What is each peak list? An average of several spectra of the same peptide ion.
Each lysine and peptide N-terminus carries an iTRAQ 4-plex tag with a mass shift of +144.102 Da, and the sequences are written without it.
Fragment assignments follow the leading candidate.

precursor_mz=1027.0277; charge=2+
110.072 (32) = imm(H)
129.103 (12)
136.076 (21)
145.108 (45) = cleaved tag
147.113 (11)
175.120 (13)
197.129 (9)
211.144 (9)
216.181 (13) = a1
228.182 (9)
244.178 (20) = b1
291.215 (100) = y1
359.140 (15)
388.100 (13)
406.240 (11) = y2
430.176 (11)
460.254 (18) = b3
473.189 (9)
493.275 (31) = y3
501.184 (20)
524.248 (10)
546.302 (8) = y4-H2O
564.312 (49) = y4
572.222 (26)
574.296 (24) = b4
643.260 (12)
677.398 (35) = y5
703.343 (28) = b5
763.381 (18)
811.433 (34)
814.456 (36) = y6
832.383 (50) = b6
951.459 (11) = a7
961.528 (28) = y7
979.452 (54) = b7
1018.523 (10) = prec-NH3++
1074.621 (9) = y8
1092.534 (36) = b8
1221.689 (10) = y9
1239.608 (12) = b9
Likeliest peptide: VSENEEFIFHLASDK
Certainty: 99%
PTMs: only the fixed ones
Bonds covered: 13 of 14
Residues the ladder does not order: S2-E3

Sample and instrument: The sample comes from Plasmodium falciparum. Peptides were fragmented with HCD.